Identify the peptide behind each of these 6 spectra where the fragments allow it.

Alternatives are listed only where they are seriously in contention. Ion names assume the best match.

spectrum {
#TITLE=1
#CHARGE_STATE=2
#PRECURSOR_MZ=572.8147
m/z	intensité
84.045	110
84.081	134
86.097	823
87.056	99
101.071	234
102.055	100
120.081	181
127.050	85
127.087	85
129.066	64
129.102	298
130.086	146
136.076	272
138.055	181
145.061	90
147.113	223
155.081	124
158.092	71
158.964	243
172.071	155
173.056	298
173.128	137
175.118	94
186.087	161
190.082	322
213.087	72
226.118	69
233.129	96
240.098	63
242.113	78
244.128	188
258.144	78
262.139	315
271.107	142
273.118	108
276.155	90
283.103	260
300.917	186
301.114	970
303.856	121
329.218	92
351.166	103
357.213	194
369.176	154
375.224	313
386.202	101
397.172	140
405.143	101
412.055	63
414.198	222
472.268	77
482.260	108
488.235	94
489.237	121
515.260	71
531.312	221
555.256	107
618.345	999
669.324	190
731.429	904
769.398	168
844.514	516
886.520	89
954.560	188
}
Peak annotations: 84.045 [Imm-Q-17], 84.081 [Imm-K-17], 86.097 [Imm-L/I], 101.071 [Imm-Q], 129.102 [y_1-18], 130.086 [y_1-17], 145.061 [a_2], 147.113 [y_1], 158.092 [int. GQ-28], 173.056 [b_2], 186.087 [int. GQ], 244.128 [y_2-18], 258.144 [int. ISG], 262.139 [y_2], 273.118 [a_3], 283.103 [b_3-18], 301.114 [b_3], 357.213 [y_3-18], 375.224 [y_3], 386.202 [a_4], 397.172 [b_4-17], 414.198 [b_4], 531.312 [y_5], 618.345 [y_6], 731.429 [y_7], 844.514 [y_8], 954.560 [y_9-18]
Peptide candidates: {"N(deam)GQLISGVIDK": "95%"}
Calculated monoisotopic mass: 1143.6136 Da | Mass error: +1.1 ppm | Protein: Multifunctional fusion protein (rpoA, A0A060HJ87) | Taxon: Nitrososphaera viennensis | Measured neutral mass: 1143.615 Da

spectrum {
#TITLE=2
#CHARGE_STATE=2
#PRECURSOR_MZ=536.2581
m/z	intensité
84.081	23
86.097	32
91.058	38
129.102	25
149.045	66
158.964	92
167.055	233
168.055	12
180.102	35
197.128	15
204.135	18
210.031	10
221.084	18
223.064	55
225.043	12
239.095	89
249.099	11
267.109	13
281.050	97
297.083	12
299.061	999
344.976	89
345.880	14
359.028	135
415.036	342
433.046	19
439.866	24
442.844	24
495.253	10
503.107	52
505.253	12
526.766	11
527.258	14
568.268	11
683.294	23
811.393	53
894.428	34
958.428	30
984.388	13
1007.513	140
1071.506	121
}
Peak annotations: 84.081 [Imm-K-17], 86.097 [Imm-L/I], 129.102 [y_1-18], 197.128 [b_2-64], 204.135 [y_2], 527.258 [precursor-18^2], 568.268 [y_6], 683.294 [y_7], 811.393 [y_8], 894.428 [y_9-64], 958.428 [y_9], 1071.506 [precursor]
Peptide candidates: {"LM(ox)KDGVGEGK with a sodium ion in place of a proton (+21.982 Da) (unlocalised)": "40%"}
Measured neutral mass: 1070.502 Da

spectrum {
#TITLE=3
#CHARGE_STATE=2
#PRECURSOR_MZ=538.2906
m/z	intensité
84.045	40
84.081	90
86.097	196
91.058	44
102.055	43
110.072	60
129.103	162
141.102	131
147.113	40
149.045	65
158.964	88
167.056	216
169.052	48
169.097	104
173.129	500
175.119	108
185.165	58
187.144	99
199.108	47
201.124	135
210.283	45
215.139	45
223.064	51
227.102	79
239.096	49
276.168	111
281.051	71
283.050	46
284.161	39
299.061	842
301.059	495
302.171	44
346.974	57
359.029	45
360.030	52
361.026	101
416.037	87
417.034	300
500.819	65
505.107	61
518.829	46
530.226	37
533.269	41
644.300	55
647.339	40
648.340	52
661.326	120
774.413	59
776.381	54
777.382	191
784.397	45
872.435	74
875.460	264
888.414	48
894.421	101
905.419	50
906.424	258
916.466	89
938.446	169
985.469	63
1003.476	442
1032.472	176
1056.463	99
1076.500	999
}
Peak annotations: 84.045 [Imm-Q-17], 84.081 [Imm-K-17], 86.097 [Imm-L/I], 129.103 [y_1-18], 147.113 [y_1], 173.129 [a_2], 201.124 [b_2], 284.161 [b_3-18], 302.171 [b_3], 533.269 [y_5], 644.300 [y_6-17], 661.326 [y_6], 774.413 [y_7], 875.460 [y_8]
Peptide candidates: {"SITLQNTGNK": "90%"}
Calculated monoisotopic mass: 1074.5669 Da | Mass error: -0.3 ppm | Protein: UpsA-like archaeal pilin (NVIE_009270, A0A060HPL6) | Taxon: Nitrososphaera viennensis | Measured neutral mass: 1074.567 Da | Cleavage: one end was not made by the enzyme

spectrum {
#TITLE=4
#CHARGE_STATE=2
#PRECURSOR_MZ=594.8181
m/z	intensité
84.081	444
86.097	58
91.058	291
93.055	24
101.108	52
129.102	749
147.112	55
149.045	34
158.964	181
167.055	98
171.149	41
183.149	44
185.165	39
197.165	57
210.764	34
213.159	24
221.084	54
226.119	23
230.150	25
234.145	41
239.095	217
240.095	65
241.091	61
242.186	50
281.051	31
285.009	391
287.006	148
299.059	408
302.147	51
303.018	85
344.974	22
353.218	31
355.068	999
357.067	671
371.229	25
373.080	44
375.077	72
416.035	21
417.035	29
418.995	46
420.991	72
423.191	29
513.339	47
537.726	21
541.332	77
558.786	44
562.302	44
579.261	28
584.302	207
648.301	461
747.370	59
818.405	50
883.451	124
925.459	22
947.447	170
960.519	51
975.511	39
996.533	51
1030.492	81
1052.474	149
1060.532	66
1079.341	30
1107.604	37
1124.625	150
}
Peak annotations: 84.081 [Imm-K-17], 86.097 [Imm-L/I], 101.108 [a_1], 129.102 [y_1-18], 147.112 [y_1], 242.186 [b_2], 353.218 [b_3-18], 371.229 [b_3], 423.191 [y_3], 513.339 [a_5], 541.332 [b_5], 584.302 [y_5-64], 648.301 [y_5], 747.370 [y_6], 818.405 [y_7], 883.451 [y_8-64], 947.447 [y_8], 996.533 [y_9-64], 1060.532 [y_9]
Peptide candidates: {"KIEAVPQM(ox)EK": "90%"}
Calculated monoisotopic mass: 1187.6220 Da | Mass error: -0.3 ppm | Protein: Uncharacterized protein (NVIE_001500, A0A060HFG1) | Taxon: Nitrososphaera viennensis | Measured neutral mass: 1187.622 Da | Cleavage: one end was not made by the enzyme

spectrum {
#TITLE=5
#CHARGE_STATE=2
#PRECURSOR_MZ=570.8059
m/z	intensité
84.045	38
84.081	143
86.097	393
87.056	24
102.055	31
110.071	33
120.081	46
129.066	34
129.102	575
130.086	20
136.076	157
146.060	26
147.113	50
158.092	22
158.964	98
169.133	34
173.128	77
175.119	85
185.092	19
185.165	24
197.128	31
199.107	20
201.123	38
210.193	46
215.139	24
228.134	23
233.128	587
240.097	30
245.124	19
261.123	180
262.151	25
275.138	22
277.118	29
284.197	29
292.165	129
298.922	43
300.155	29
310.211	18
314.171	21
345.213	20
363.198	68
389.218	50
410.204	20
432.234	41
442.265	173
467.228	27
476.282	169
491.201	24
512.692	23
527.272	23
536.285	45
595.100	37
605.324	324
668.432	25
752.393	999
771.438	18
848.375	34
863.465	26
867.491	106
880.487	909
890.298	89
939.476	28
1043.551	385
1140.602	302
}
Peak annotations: 84.045 [Imm-E-18], 84.081 [Imm-K-17], 86.097 [Imm-L/I], 102.055 [Imm-E], 120.081 [Imm-F], 136.076 [Imm-Y], 158.092 [y_1-17], 175.119 [y_1], 197.128 [int. IT-18], 215.139 [int. IT], 233.128 [a_2], 245.124 [y_2-17], 261.123 [b_2], 262.151 [y_2], 277.118 [int. FE], 292.165 [int. YK], 363.198 [y_3], 389.218 [b_3], 432.234 [y_7-17^2], 476.282 [y_4], 536.285 [b_4], 605.324 [y_5], 752.393 [y_6], 863.465 [y_7-17], 880.487 [y_7], 1043.551 [y_8], 1140.602 [precursor]
Peptide candidates: {"PYKFEITSR": "99%"}
Calculated monoisotopic mass: 1139.5975 Da | Mass error: -0.2 ppm | Protein: Putative heme-copper oxidase subunit II (coxB, A0A060HPG5) | Taxon: Nitrososphaera viennensis | Measured neutral mass: 1139.597 Da | Cleavage: one end was not made by the enzyme

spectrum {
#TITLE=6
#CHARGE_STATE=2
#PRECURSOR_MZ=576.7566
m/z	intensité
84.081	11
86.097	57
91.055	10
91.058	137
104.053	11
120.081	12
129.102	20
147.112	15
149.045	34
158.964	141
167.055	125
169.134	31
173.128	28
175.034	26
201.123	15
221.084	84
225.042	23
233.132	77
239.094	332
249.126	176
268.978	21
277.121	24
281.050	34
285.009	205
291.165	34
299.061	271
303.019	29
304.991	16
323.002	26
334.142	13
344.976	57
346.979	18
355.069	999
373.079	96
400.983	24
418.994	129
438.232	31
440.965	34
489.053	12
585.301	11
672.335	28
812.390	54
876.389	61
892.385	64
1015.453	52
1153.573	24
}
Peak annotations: 84.081 [Imm-K-17], 86.097 [Imm-L/I], 104.053 [Imm-M], 120.081 [Imm-F], 129.102 [y_1-18], 147.112 [y_1], 233.132 [a_2], 291.165 [y_3], 438.232 [y_4], 585.301 [y_5], 672.335 [y_6], 892.385 [y_8]
Peptide candidates: {"M(ox)IGM(diox)SFFGSK": "40%"}
Measured neutral mass: 1151.499 Da

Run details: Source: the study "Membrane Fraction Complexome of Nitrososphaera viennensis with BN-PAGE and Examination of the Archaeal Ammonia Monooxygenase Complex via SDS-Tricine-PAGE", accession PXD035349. The material is from Nitrososphaera viennensis EN76. The study characterises the membrane protein complexes of the ammonia-oxidizing archaeon Nitrososphaera viennensis to determine the subunit composition of the ammonia monooxygenase (AMO) complex. Membrane proteins from bioreactor-grown cells were separated by blue native PAGE, and gel bands were analysed by proteomics. The main AMO band was further resolved by SDS-Tricine-PAGE, and an AmoC band was digested with trypsin, chymotrypsin or GluC to distinguish AmoC homologs. Digest: trypsin. The mass spectrometer used for acquisition was Q Exactive HF. Where isotope peaks gave a fragment's charge, it was converted to its singly charged m/z.